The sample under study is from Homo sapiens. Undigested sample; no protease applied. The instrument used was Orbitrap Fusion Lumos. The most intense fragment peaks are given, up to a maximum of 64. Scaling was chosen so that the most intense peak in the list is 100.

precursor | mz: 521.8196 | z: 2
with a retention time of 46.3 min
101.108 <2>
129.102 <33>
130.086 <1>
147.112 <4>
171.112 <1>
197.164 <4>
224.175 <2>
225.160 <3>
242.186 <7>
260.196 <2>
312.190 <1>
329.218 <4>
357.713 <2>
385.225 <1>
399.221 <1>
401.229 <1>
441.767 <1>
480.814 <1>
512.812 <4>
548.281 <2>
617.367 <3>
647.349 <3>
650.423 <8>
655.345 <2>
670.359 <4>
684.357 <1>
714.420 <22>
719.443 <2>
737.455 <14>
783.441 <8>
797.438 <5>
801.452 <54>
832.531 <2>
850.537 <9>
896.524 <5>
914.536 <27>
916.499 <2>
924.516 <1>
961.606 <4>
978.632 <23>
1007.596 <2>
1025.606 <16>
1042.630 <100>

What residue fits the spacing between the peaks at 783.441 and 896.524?
The residue matching the gap of 113.083 is leucine or isoleucine (L/I), residue mass 113.084.

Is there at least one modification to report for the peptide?
Yes (oxidation on M6).

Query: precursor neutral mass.
1041.625 Da, the result of (m/z minus 1.00728) times 2.

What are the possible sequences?
KLSPPM(+15.99)LLK (high)

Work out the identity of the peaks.
a(1) (101.108) | y(1)-H2O (129.102) | y(1)-NH3 (130.086) | y(1) (147.112) | b(2)-H2O (224.175) | b(2)-NH3 (225.160) | b(2) (242.186) | y(2) (260.196) | b(3)-NH3 (312.190) | b(3) (329.218) | y(6)²⁺ (357.713) | y(7)²⁺ (401.229) | p-H2O²⁺ (512.812) | y(5) (617.367) | y(6)-CH4SO (650.423) | b(6) (670.359) | y(6) (714.420) | b(7)-CH4SO (719.443) | y(7)-CH4SO (737.455) | b(7) (783.441) | y(7) (801.452) | b(8)-CH4SO (832.531) | y(8)-CH4SO (850.537) | b(8) (896.524) | y(8) (914.536) | p (1042.630)

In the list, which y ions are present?
y1, y2, y5, y6, y7 and y8.

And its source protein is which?
Retinoblastoma-associated protein (RB1, P06400), residues 228 to 236.